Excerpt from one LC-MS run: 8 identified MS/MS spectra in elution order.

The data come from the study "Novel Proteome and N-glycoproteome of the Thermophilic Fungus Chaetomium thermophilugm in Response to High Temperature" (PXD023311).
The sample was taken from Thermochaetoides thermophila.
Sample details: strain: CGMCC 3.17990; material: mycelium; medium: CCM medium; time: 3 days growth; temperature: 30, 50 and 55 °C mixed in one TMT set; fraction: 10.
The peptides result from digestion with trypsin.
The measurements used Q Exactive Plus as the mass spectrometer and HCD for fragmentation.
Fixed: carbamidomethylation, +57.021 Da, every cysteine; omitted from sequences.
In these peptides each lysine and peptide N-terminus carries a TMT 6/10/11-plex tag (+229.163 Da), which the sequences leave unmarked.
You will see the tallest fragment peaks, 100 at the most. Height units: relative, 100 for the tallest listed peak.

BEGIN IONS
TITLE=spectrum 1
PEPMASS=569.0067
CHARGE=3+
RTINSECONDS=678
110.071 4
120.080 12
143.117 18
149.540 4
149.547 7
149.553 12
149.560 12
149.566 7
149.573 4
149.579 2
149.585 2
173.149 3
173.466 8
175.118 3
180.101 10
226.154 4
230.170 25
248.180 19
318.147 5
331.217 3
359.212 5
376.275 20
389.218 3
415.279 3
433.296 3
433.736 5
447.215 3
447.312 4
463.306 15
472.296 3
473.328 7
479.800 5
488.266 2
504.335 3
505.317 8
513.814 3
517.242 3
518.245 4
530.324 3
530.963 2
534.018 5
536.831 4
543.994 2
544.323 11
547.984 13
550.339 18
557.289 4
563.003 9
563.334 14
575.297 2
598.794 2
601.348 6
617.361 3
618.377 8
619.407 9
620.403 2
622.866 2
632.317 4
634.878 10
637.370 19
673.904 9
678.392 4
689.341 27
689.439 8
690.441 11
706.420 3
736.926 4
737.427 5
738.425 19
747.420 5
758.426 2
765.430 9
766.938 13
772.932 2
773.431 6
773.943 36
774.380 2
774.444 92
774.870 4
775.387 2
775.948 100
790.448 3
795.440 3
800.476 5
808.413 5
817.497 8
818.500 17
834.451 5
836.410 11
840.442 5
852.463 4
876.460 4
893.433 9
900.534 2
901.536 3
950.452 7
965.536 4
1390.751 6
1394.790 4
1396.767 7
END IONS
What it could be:
1. ELKEENAKG	good
Ions assigned:
m/z 433.296: y2
m/z 504.335: y3
m/z 618.377: y4
m/z 747.420: y5
m/z 876.460: y6
m/z 617.361: y7²⁺
m/z 673.904: y8²⁺
m/z 359.212: b1
m/z 472.296: b2
m/z 415.279: b3²⁺
m/z 479.800: b4²⁺
m/z 544.323: b5²⁺
m/z 601.348: b6²⁺
m/z 331.217: a1
m/z 563.003: precursor-H2O³⁺
m/z 563.334: precursor-NH3³⁺
m/z 230.170: cleaved tag

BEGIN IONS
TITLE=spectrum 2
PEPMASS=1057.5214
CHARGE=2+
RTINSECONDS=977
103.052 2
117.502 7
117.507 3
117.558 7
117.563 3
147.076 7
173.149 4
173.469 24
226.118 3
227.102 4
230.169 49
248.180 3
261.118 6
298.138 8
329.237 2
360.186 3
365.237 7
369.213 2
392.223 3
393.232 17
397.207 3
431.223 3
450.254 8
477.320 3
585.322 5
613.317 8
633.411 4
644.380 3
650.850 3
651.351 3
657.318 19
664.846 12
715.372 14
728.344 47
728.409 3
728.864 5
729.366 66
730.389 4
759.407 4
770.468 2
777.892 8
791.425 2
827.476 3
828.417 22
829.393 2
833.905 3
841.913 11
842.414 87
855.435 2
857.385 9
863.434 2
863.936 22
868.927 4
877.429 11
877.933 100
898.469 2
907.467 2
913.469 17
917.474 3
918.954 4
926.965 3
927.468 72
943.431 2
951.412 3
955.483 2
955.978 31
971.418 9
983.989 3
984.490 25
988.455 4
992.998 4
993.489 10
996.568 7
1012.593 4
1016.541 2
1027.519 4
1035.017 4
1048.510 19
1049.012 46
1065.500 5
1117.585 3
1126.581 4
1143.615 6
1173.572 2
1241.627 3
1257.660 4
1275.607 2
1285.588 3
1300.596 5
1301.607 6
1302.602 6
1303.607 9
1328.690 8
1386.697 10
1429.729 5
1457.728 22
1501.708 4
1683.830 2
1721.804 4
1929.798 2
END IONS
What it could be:
1. YGYDENKEPEAVGGQ	firm
Ions assigned:
m/z 147.076: y1
m/z 261.118: y3
m/z 360.186: y4
m/z 431.223: y5
m/z 657.318: y7
m/z 1143.615: y9
m/z 1257.660: y10
m/z 1386.697: y11
m/z 1721.804: y14
m/z 393.232: b1
m/z 450.254: b2
m/z 613.317: b3
m/z 728.344: b4
m/z 857.385: b5
m/z 1328.690: b7
m/z 664.846: b7²⁺
m/z 1457.728: b8
m/z 729.366: b8²⁺
m/z 777.892: b9²⁺
m/z 1683.830: b10
m/z 842.414: b10²⁺
m/z 877.933: b11²⁺
m/z 927.468: b12²⁺
m/z 955.978: b13²⁺
m/z 984.490: b14²⁺
m/z 1126.581: y9-NH3
m/z 833.905: b10-NH3²⁺
m/z 868.927: b11-H2O²⁺
m/z 918.954: b12-NH3²⁺
m/z 365.237: a1
m/z 585.322: a3
m/z 829.393: a5
m/z 1429.729: a8
m/z 1048.510: precursor-H2O²⁺
m/z 1049.012: precursor-NH3²⁺
m/z 227.102: internal EP
m/z 298.138: internal PEA
m/z 397.207: internal PEAV
m/z 730.389: internal ENKE
m/z 230.169: cleaved tag

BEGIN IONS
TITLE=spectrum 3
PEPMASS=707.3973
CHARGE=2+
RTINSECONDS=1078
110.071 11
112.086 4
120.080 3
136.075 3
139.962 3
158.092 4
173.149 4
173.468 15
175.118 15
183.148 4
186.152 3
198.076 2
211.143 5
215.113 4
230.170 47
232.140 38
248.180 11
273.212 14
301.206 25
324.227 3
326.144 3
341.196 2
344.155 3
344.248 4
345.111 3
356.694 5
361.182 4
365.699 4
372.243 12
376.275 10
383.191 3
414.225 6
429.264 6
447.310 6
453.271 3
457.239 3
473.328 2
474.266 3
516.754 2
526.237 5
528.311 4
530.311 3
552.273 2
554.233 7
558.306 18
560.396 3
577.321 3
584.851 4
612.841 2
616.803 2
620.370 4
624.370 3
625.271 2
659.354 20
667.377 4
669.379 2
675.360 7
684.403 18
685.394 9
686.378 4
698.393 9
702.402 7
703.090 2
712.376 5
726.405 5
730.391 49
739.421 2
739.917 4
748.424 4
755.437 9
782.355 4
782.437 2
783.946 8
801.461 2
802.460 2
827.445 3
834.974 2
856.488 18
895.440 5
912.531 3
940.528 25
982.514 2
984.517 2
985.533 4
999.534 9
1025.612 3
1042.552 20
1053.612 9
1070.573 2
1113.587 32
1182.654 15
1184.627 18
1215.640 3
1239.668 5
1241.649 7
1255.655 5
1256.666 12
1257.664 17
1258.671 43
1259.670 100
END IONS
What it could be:
1. AAGETAPLLEGR	firm
Ions assigned:
m/z 175.118: y1
m/z 232.140: y2
m/z 361.182: y3
m/z 474.266: y4
m/z 684.403: y6
m/z 755.437: y7
m/z 856.488: y8
m/z 985.533: y9
m/z 1042.552: y10
m/z 1113.587: y11
m/z 301.206: b1
m/z 372.243: b2
m/z 429.264: b3
m/z 558.306: b4
m/z 659.354: b5
m/z 730.391: b6
m/z 827.445: b7
m/z 940.528: b8
m/z 1053.612: b9
m/z 1182.654: b10
m/z 1239.668: b11
m/z 158.092: y1-NH3
m/z 215.113: y2-NH3
m/z 344.155: y3-NH3
m/z 457.239: y4-NH3
m/z 667.377: y6-NH3
m/z 712.376: b6-H2O
m/z 273.212: a1
m/z 344.248: a2
m/z 530.311: a4
m/z 912.531: a8
m/z 1025.612: a9
m/z 698.393: precursor-H2O²⁺
m/z 183.148: internal PL-CO
m/z 211.143: internal PL
m/z 324.227: internal PLL
m/z 453.271: internal PLLE
m/z 112.086: R-NH3 immonium
m/z 230.170: cleaved tag

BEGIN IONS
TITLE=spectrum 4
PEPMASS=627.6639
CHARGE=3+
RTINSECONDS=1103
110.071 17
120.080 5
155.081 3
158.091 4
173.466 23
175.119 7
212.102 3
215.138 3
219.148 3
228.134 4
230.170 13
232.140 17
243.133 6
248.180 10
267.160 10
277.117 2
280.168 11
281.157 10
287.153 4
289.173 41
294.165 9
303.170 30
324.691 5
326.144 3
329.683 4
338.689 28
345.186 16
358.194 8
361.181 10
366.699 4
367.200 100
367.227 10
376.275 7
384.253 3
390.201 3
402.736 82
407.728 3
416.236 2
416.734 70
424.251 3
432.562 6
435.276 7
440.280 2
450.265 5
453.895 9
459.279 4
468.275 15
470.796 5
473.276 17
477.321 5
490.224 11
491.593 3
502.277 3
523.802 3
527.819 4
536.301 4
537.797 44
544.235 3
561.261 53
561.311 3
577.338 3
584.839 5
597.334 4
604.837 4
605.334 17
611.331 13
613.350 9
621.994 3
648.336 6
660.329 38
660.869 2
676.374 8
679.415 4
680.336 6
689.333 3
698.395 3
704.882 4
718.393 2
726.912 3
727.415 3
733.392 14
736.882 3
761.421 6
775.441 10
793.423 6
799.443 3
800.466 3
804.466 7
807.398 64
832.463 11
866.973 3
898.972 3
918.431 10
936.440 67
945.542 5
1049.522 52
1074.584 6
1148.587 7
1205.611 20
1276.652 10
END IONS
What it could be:
1. HTHAGVLEFVAEEGR	firm
Ions assigned:
m/z 175.119: y1
m/z 232.140: y2
m/z 361.181: y3
m/z 490.224: y4
m/z 561.261: y5
m/z 660.329: y6
m/z 807.398: y7
m/z 936.440: y8
m/z 1049.522: y9
m/z 1148.587: y10
m/z 1205.611: y11
m/z 1276.652: y12
m/z 367.227: b1
m/z 468.275: b2
m/z 605.334: b3
m/z 303.170: b3²⁺
m/z 676.374: b4
m/z 338.689: b4²⁺
m/z 733.392: b5
m/z 367.200: b5²⁺
m/z 832.463: b6
m/z 416.734: b6²⁺
m/z 945.542: b7
m/z 473.276: b7²⁺
m/z 1074.584: b8
m/z 537.797: b8²⁺
m/z 611.331: b9²⁺
m/z 660.869: b10²⁺
m/z 158.091: y1-NH3
m/z 544.235: y5-NH3
m/z 918.431: y8-H2O
m/z 450.265: b2-H2O
m/z 294.165: b3-H2O²⁺
m/z 329.683: b4-H2O²⁺
m/z 358.194: b5-H2O²⁺
m/z 407.728: b6-H2O²⁺
m/z 440.280: a2
m/z 577.338: a3
m/z 804.466: a6
m/z 621.994: precursor-NH3³⁺
m/z 215.138: internal LE-CO
m/z 228.134: internal AGV
m/z 243.133: internal LE
m/z 277.117: internal EF
m/z 390.201: internal LEF
m/z 110.071: H immonium
m/z 120.080: F immonium
m/z 230.170: cleaved tag

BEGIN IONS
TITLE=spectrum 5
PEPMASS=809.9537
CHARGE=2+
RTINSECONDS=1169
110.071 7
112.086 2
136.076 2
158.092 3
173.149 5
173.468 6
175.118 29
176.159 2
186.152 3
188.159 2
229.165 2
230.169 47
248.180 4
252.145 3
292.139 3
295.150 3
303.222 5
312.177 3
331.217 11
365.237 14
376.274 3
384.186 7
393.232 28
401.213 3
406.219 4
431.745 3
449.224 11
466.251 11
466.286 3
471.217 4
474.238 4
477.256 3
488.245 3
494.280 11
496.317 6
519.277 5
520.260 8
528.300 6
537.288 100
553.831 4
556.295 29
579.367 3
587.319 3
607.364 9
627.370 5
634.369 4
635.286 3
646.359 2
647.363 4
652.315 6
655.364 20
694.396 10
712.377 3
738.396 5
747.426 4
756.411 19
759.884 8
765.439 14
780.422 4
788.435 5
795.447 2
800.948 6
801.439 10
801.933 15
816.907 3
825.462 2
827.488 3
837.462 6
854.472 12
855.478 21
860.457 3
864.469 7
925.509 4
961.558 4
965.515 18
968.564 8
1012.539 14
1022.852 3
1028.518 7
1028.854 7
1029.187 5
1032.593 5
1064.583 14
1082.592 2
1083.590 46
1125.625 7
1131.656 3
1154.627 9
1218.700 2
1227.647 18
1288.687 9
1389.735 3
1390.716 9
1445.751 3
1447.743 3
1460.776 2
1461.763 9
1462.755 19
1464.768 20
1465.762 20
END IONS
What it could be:
1. TYISAPVAVSPER	firm
Ions assigned:
m/z 175.118: y1
m/z 401.213: y3
m/z 488.245: y4
m/z 587.319: y5
m/z 854.472: y8
m/z 925.509: y9
m/z 1012.539: y10
m/z 1125.625: y11
m/z 1288.687: y12
m/z 331.217: b1
m/z 494.280: b2
m/z 607.364: b3
m/z 694.396: b4
m/z 765.439: b5
m/z 961.558: b7
m/z 1032.593: b8
m/z 1131.656: b9
m/z 1218.700: b10
m/z 158.092: y1-NH3
m/z 384.186: y3-NH3
m/z 471.217: y4-NH3
m/z 747.426: b5-H2O
m/z 303.222: a1
m/z 466.286: a2
m/z 579.367: a3
m/z 800.948: precursor-H2O²⁺
m/z 801.439: precursor-NH3²⁺
m/z 112.086: R-NH3 immonium
m/z 136.076: Y immonium
m/z 230.169: cleaved tag

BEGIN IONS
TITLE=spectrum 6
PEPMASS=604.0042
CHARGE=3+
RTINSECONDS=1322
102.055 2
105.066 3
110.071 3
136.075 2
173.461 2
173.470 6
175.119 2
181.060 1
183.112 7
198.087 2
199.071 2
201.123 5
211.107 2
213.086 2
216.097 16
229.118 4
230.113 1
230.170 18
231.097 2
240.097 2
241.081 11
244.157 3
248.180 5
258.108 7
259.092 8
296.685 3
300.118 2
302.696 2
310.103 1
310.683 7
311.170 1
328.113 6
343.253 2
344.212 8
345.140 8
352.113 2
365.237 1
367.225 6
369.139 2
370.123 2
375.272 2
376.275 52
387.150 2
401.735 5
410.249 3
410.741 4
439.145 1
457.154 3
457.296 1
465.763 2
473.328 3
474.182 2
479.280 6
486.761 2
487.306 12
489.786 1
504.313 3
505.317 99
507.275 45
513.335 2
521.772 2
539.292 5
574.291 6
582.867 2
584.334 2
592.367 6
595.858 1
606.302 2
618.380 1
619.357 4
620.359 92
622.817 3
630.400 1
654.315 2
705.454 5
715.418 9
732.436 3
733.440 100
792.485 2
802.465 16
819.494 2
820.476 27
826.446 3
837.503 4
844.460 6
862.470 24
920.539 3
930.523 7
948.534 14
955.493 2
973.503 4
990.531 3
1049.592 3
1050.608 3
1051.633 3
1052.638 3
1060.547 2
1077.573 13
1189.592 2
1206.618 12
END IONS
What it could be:
1. NYLLSQEEVEK	firm
Ions assigned:
m/z 376.275: y1
m/z 505.317: y2
m/z 302.696: y3²⁺
m/z 862.470: y5
m/z 990.531: y6
m/z 344.212: b1
m/z 507.275: b2
m/z 620.359: b3
m/z 733.440: b4
m/z 820.476: b5
m/z 948.534: b6
m/z 1077.573: b7
m/z 1206.618: b8
m/z 487.306: y2-H2O
m/z 244.157: y2-H2O²⁺
m/z 715.418: y4-H2O
m/z 844.460: y5-H2O
m/z 973.503: y6-NH3
m/z 486.761: y6-H2O²⁺
m/z 802.465: b5-H2O
m/z 930.523: b6-H2O
m/z 1060.547: b7-NH3
m/z 1189.592: b8-NH3
m/z 479.280: a2
m/z 592.367: a3
m/z 792.485: a5
m/z 920.539: a6
m/z 183.112: internal LS-H2O
m/z 198.087: internal SQ-H2O
m/z 201.123: internal LS
m/z 211.107: internal EV-H2O
m/z 216.097: internal SQ
m/z 229.118: internal EV
m/z 230.113: internal QE-CO
m/z 231.097: internal EE-CO
m/z 240.097: internal QE-H2O
m/z 241.081: internal EE-H2O
m/z 258.108: internal QE
m/z 259.092: internal EE
m/z 345.140: internal SQE
m/z 369.139: internal QEE-H2O
m/z 387.150: internal QEE
m/z 474.182: internal SQEE
m/z 102.055: E immonium
m/z 136.075: Y immonium
m/z 230.170: cleaved tag

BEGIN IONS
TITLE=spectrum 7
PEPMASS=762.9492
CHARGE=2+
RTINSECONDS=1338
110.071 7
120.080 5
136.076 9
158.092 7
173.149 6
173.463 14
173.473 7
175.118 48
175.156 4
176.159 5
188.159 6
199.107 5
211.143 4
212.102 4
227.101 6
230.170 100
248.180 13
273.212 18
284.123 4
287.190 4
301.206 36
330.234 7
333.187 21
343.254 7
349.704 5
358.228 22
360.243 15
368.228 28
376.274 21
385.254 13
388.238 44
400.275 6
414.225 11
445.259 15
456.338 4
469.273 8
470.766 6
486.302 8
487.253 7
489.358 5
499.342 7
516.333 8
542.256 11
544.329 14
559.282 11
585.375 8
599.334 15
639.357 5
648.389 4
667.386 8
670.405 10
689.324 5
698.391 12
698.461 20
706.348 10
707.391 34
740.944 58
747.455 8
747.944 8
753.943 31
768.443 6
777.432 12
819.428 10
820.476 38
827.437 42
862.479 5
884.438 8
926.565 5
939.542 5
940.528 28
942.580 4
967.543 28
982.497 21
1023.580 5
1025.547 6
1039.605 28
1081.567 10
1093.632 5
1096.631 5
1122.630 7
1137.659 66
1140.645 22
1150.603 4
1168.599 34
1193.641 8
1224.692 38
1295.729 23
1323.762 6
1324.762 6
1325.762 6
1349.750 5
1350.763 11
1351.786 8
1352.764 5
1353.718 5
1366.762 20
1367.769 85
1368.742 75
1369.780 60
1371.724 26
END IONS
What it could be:
1. ASPNVELVTPLR	firm
Ions assigned:
m/z 175.118: y1
m/z 385.254: y3
m/z 486.302: y4
m/z 585.375: y5
m/z 698.461: y6
m/z 926.565: y8
m/z 1137.659: y10
m/z 1224.692: y11
m/z 301.206: b1
m/z 388.238: b2
m/z 599.334: b4
m/z 827.437: b6
m/z 940.528: b7
m/z 1039.605: b8
m/z 1140.645: b9
m/z 158.092: y1-NH3
m/z 368.228: y3-NH3
m/z 469.273: y4-NH3
m/z 1023.580: y9-NH3
m/z 1122.630: b9-H2O
m/z 273.212: a1
m/z 360.243: a2
m/z 753.943: precursor-H2O²⁺
m/z 230.170: cleaved tag
Further peaks fit a co-eluting peptide: GLVYDVTGNK/2 at m/z 762.45, with y1 376.274, b2 400.275, b3 499.342, y4 648.389, y5 747.455, b5 777.432, y6 862.479, y7 1025.547

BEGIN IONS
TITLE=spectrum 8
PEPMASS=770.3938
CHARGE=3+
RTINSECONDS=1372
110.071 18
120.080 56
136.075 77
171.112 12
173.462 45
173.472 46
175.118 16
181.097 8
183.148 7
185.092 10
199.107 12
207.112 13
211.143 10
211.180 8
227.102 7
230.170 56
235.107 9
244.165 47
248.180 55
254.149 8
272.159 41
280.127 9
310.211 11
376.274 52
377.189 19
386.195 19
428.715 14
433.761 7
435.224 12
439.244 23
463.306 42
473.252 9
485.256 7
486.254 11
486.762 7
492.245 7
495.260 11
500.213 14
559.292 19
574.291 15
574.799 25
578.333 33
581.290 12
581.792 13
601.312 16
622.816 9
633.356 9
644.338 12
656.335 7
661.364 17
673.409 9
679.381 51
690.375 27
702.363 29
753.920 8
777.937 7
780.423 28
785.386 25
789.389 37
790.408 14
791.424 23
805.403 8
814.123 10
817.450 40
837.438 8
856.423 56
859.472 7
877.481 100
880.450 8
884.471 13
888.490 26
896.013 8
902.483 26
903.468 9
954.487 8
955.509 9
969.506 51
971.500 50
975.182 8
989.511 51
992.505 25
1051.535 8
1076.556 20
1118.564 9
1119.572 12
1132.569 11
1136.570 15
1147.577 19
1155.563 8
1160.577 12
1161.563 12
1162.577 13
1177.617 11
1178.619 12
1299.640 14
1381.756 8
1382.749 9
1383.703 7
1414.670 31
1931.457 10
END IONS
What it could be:
1. EAEPEALYTSTAGVSNATLR	firm
Ions assigned:
m/z 175.118: y1
m/z 661.364: y6
m/z 817.450: y8
m/z 888.490: y9
m/z 1076.556: y11
m/z 1177.617: y12
m/z 559.292: b3
m/z 656.335: b4
m/z 785.386: b5
m/z 856.423: b6
m/z 969.506: b7
m/z 1132.569: b8
m/z 644.338: y6-NH3
m/z 486.762: y10-NH3²⁺
m/z 1160.577: y12-NH3
m/z 136.075: Y immonium
m/z 230.170: cleaved tag
m/z 1178.619: y12 isotope